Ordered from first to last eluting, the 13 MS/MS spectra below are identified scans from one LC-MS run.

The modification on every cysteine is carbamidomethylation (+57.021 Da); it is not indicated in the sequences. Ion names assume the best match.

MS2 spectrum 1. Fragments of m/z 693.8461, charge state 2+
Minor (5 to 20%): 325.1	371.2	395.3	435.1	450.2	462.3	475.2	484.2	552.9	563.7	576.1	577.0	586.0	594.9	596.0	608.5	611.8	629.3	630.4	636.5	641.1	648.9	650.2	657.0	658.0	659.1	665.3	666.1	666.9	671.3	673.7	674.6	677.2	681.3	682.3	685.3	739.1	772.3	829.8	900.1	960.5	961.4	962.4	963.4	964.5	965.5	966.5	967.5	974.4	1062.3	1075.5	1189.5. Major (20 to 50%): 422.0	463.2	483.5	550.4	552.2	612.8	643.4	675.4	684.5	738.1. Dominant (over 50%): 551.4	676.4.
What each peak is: 371.2 = y3 +PVR, 772.3 = y7, 974.4 = y9 +SD, 1075.5 = y10 +T, 594.9 = y11++ +L, 643.4 = y12++ +P, 395.3 = b4-H2O, 684.5 = precursor-H2O++
Candidate: TPLTSDADSQPVR
Est. probability: 90%
Mods: none; Elemental formula: C57H95N17O23; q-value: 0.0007; Residues the ladder does not order: S5-D6, A7-Q10, P11-R13

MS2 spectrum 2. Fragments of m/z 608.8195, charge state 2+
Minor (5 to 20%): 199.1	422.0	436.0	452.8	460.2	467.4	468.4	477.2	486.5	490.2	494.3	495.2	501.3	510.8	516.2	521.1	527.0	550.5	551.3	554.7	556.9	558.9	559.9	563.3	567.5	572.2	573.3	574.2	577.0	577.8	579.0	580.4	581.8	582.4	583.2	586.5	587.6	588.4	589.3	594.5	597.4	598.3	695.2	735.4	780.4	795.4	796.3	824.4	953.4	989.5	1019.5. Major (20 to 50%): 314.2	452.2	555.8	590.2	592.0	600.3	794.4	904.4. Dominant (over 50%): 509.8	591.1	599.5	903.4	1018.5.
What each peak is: 460.2 = y5, 588.4 = y6 +Q, 735.4 = y7 +F, 903.4 = y9 +PA, 452.2 = y9++, 1018.5 = y10 +D, 509.8 = y10++, 199.1 = b2 +VV, 314.2 = b3 +D, 599.5 = precursor-H2O++, 904.4 = y9 iso1, 1019.5 = y10 iso1
Candidate: VVDPAFQGAGQK
Est. probability: 99%
Mods: none; Elemental formula: C54H85N15O17; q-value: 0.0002; Residues the ladder does not order: P4-A5, G8-K12

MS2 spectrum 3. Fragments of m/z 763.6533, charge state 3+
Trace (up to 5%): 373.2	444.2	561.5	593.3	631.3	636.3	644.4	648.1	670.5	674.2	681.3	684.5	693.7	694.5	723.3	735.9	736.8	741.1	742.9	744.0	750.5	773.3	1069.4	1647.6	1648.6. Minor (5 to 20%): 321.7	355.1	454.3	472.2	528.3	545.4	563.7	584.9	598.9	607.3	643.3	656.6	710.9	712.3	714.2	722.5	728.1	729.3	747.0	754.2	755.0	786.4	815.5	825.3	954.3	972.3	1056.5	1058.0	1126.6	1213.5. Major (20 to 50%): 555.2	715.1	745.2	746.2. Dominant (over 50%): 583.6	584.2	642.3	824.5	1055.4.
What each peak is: 545.4 = y6, 642.3 = y7 +P, 321.7 = y7++, 773.3 = y8 +M, 631.3 = y12++, 694.5 = b13++, 1647.6 = b15 +EM, 824.5 = b15++, 1058.0 = b21++, 528.3 = y6-NH3, 815.5 = b15-H2O++, 722.5 = a8, 643.3 = y7 iso1, 1648.6 = b15 iso1
Candidate: AHAAAQEAYDEDDEMPGGGAQR
Est. probability: 90%
Mods: none; Elemental formula: C92H137N29O38S; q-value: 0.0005; Residues the ladder does not order: A1-D10, E11-D13, G17-Q21

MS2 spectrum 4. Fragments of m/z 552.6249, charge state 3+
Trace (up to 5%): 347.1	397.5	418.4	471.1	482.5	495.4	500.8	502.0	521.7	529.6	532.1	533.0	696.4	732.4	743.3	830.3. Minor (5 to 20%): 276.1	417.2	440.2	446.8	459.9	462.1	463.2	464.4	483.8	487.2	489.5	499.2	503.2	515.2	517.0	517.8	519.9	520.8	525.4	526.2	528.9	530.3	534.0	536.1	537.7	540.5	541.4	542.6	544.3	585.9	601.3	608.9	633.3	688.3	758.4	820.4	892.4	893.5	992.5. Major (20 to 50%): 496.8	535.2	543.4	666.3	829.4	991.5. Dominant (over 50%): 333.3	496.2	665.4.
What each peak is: 440.2 = y4, 665.4 = y7 +PGA, 333.3 = y7++, 482.5 = y11++, 991.5 = b14, 496.2 = b14++, 608.9 = b17++ +PGA, 732.4 = b20-H2O++, 446.8 = y10++ or b13++, 892.4 = b13 or y10, 666.3 = y7 iso1, 992.5 = b14 iso1
Candidate: AGGPGGAPAGAGAVPGAPAPR
Est. probability: 90%
Mods: none; Elemental formula: C71H114N24O22; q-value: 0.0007; Residues the ladder does not order: A1-G10, A11-V14, P15-A17, P18-R21

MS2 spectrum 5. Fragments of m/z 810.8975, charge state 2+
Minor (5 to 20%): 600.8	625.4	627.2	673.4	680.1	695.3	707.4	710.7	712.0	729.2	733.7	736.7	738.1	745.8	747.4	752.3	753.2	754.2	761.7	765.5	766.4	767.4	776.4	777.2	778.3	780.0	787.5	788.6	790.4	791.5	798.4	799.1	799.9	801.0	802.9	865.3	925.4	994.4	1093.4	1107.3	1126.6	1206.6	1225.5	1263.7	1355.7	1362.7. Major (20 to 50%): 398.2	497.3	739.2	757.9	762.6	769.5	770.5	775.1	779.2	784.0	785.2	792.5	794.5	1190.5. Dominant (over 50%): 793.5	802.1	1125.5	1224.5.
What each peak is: 673.4 = y6, 1224.5 = y10, 1355.7 = y11 +M, 625.4 = b5, 785.2 = b6 +C, 1206.6 = y10-H2O, 802.1 = precursor-H2O++, 1225.5 = y10 iso1
Candidate: HQMIDCYIQTLAK
Est. probability: 99%
Mods: only the fixed ones; Elemental formula: C70H113N19O21S2; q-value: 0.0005; Residues the ladder does not order: H1-Q2, I4-D5, I8-K13

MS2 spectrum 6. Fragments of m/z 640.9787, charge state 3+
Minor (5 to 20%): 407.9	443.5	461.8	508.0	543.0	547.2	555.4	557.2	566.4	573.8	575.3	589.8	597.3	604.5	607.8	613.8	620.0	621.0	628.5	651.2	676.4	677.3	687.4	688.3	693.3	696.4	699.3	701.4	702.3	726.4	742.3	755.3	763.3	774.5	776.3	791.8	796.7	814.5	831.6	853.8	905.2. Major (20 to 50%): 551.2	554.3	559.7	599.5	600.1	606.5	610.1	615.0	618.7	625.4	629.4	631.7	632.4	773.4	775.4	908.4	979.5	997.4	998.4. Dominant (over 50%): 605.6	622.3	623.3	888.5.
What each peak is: 547.2 = y5, 676.4 = y6 +E, 775.4 = y7 +V, 461.8 = y8++ +F, 979.5 = y9 +G, 554.3 = y10++ +Q, 701.4 = b6, 573.8 = b10++, 623.3 = b11++ +V, 814.5 = b7 or b15-H2O++, 776.3 = y7 iso1
Candidate: SQIEDQIQGFVEPSSEK
Est. probability: 90%
Mods: none; Elemental formula: C82H129N21O32; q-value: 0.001; Residues the ladder does not order: S1-Q6, P13-K17

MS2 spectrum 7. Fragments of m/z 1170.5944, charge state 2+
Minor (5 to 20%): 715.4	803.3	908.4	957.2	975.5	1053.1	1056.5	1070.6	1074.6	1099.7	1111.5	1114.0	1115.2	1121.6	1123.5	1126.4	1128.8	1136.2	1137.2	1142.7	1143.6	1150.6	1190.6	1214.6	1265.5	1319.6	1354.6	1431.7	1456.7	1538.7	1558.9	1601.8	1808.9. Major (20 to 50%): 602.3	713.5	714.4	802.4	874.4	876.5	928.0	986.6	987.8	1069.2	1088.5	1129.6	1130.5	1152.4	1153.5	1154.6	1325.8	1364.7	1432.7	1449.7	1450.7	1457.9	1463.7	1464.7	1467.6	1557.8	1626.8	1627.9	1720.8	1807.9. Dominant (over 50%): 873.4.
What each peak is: 602.3 = y5, 802.4 = y7 +SL, 873.4 = y8 +A, 986.6 = y9 +I, 1099.7 = y10 +L, 1214.6 = y11 +D, 1456.7 = y13 +NQ, 1557.8 = y14 +T, 1720.8 = y15 +Y, 1807.9 = y16 +S, 1126.4 = b10, 1354.6 = b12 +DL, 1467.6 = b13 +I, 1538.7 = b14 +A, 1449.7 = b13-H2O, 803.3 = y7 iso1, 874.4 = y8 iso1, 987.8 = y9 iso1, 1558.9 = y14 iso1, 1808.9 = y16 iso1
Candidate: YNAALSYTNQDLIASLNLNNK
Est. probability: 99%
Mods: none; Elemental formula: C102H162N28O35; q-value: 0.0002; Residues the ladder does not order: Y1-L5, N9-Q10, S15-L16, N17-K21

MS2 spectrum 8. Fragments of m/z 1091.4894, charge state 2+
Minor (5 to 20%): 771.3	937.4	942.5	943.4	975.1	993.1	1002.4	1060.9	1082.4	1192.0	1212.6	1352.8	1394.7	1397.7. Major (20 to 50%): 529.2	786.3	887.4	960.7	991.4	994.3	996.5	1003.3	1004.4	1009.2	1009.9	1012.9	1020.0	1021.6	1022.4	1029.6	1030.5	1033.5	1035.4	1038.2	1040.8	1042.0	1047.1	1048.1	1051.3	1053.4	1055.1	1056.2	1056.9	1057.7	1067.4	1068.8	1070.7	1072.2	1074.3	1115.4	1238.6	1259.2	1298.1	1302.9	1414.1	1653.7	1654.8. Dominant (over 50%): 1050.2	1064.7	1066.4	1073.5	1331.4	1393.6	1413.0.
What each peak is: 529.2 = y5, 786.3 = y7 +WA, 1002.4 = y9 +DT, 1115.4 = y10 +L, 1393.6 = y12 +DY, 1653.7 = b13, 771.3 = b6-H2O, 887.4 = y8 or b7-NH3, 1082.4 = precursor-H2O++, 1394.7 = y12 iso1, 1654.8 = b13 iso1
Candidate: NCQWSLDYLDTWAPMGPK
Est. probability: 90%
Mods: only the fixed ones; Elemental formula: C98H140N24O29S2; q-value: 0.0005; Residues the ladder does not order: N1-L6, D7-Y8, D10-T11, W12-A13, P14-K18

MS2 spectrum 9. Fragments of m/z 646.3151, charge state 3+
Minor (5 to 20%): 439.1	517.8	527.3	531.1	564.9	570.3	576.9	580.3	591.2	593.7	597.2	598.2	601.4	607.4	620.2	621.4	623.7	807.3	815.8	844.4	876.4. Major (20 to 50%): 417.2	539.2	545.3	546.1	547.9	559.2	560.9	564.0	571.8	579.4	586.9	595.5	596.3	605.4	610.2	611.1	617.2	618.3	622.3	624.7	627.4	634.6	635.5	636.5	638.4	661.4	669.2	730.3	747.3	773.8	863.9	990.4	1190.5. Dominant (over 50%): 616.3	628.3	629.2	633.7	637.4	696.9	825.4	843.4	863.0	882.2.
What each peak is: 417.2 = y3 +ELR, 545.3 = y4 +Q, 616.3 = y5 +A, 747.3 = y6 +M, 876.4 = y7 +E, 547.9 = y9++ +FA, 863.0 = y15++, 730.3 = b7, 843.4 = b8 +I, 990.4 = b9 +F, 1190.5 = b11 +AE, 661.4 = b12++ +M, 696.9 = b13++ +A, 825.4 = b15++ +QE, 882.2 = b16++ +L, 527.3 = y4-H2O, 586.9 = b11-H2O++, 617.2 = y5 iso1, 844.4 = b8 iso1
Candidate: VLDGDETIFAEMAQELR
Est. probability: 99%
Mods: none; Elemental formula: C83H133N21O30S; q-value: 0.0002; Residues the ladder does not order: V1-L2, D3-T7

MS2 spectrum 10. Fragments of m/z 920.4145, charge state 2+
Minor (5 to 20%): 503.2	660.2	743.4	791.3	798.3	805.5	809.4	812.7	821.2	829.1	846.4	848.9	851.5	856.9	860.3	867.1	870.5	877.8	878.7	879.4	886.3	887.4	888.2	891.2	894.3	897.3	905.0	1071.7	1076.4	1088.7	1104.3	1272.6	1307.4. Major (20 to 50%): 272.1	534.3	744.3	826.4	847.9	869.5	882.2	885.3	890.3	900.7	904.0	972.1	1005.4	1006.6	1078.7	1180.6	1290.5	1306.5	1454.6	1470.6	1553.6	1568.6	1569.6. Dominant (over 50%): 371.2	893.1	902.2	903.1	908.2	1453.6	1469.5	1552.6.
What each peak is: 272.1 = y2 +PR, 371.2 = y3 +V, 534.3 = y4 +Y, 1180.6 = y10, 660.2 = b5, 1306.5 = b11, 1469.5 = b12 +Y, 1568.6 = b13 +V, 744.3 = y6-H2O, 1307.4 = b11 iso1, 1470.6 = b12 iso1, 1569.6 = b13 iso1
Candidate: (+42.01)-M(+15.99)QNEVGDM(+15.99)VDLYVPR
Est. probability: 90%
Mods: acetylation on the N-terminus, oxidation on M1 and oxidation on M8; Elemental formula: C77H122N20O28S2; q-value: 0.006; Residues the ladder does not order: M1-V5, G6-L11, P14-R15

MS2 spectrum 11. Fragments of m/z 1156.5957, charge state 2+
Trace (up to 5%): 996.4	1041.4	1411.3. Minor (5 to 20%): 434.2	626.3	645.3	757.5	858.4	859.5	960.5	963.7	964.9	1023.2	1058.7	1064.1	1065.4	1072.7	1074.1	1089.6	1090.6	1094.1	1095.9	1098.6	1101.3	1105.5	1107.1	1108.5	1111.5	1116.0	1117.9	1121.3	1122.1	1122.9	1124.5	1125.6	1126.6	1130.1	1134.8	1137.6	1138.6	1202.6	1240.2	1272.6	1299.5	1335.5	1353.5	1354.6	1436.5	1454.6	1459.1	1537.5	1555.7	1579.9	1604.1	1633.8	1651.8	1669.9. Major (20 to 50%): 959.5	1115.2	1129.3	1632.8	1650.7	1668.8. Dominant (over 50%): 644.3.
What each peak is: 434.2 = y4, 644.3 = y6 +PL, 757.5 = y7 +I, 858.4 = y8 +T, 959.5 = y9 +T, 1072.7 = y10 +I, 1272.6 = y12 +AE, 1650.7 = y15 +ACF, 1111.5 = b11, 1353.5 = b13 +EI, 1454.6 = b14 +T, 1555.7 = b15 +T, 1668.8 = b16 +I, 626.3 = y6-H2O, 1632.8 = y15-H2O, 1074.1 = y21-H2O++, 1335.5 = b13-H2O, 1436.5 = b14-H2O, 1537.5 = b15-H2O, 645.3 = y6 iso1, 859.5 = y8 iso1, 960.5 = y9 iso1, 1354.6 = b13 iso1, 1651.8 = y15 iso1, 1669.9 = b16 iso1
Candidate: FTASAIAACFAEITTIPLDTAK
Est. probability: 90%
Mods: only the fixed ones; Elemental formula: C104H166N24O33S; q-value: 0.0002; Residues the ladder does not order: F1-A7, A8-F10, P17-L18, D19-K22

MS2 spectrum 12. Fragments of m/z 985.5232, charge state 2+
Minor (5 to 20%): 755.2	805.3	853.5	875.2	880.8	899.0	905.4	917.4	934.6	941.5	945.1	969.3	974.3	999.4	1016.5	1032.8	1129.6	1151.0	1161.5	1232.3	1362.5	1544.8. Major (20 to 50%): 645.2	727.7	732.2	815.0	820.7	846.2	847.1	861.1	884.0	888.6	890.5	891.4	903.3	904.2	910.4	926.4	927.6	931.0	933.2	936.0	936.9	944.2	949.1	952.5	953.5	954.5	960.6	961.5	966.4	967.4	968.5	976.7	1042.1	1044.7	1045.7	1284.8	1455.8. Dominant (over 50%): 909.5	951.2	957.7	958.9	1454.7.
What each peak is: 888.6 = y8, 1016.5 = y9 +Q, 1129.6 = y10 +L, 936.0 = y16++, 1284.8 = b11, 1454.7 = y13 or b13, 976.7 = precursor-H2O++
Candidate: VTEWPDLLQMAAVDLIR
Est. probability: 99%
Mods: none; Elemental formula: C89H144N22O26S; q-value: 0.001; Residues the ladder does not order: T2-L7, M10-A11, A12-R17

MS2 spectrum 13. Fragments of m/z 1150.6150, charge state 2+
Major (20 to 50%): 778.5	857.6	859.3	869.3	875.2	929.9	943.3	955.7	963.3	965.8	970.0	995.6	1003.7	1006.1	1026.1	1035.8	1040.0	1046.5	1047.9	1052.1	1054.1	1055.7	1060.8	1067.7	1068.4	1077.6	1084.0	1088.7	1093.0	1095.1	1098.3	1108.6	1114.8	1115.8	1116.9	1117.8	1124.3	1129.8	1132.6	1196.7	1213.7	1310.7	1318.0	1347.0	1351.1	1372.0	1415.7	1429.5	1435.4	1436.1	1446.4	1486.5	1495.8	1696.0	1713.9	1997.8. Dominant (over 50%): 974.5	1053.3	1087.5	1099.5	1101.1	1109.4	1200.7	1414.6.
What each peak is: 859.3 = y7, 974.5 = y8 +D, 1087.5 = y9 +L, 1200.7 = y10 +L, 1414.6 = y12 +DV, 1213.7 = b11, 1196.7 = b11-NH3, 1088.7 = y9 iso1, 1415.7 = y12 iso1
Candidate: FNLNVQAVDVLLDNIQSIER
Est. probability: 90%
Mods: none; Elemental formula: C101H166N28O33; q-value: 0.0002; Residues the ladder does not order: F1-V8, D9-V10, N14-R20

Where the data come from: Only two runs are present: one labelled as a control and one labelled 'PDSSalt', probably a salt treatment or a different sample type. The peptides result from digestion with trypsin. For these spectra the fragmentation method was CID. MS2 resolution: low (0.5 m/z tolerance).